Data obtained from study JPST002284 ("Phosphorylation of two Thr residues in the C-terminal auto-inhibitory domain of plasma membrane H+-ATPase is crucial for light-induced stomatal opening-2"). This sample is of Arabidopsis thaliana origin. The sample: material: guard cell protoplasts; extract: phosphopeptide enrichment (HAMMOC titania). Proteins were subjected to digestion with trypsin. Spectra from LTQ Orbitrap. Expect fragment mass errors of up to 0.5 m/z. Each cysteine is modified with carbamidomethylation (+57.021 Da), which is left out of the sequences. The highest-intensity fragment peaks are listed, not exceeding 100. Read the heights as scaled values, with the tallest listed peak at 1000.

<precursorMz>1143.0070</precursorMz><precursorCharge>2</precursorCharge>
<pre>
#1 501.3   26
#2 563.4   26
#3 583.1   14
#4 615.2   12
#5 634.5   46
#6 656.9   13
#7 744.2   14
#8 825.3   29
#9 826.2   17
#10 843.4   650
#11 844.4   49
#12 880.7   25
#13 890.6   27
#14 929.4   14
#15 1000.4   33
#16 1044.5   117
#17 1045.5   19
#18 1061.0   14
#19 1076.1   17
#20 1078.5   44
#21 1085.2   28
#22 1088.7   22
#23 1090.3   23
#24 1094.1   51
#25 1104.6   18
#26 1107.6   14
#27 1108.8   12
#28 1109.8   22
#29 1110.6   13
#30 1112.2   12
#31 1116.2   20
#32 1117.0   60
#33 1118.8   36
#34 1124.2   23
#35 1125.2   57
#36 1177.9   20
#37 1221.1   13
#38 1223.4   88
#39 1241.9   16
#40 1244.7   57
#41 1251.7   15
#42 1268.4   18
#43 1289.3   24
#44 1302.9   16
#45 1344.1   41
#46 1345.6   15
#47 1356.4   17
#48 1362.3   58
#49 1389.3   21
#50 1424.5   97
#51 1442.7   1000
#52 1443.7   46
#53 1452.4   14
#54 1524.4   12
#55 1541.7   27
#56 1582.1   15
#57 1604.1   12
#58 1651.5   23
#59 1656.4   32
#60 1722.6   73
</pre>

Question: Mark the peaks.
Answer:
1442.7	y14
843.4	b7
1044.5	y10
1424.5	y14-H2O
1244.7	y12
844.4	b7 13C
634.5	y6
1078.5	y20++
825.3	b7-H2O
1541.7	y15
563.4	y5
501.3	b4
826.2	b7-H2O 13C
929.4	y9

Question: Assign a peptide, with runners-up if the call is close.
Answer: [+42.0106]-SIEEENVPTTVDS[+79.9663]GAADTTVK, high, 98%

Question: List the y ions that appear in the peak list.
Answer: y5, y6, y9, y10, y12, y14, y15 and y20.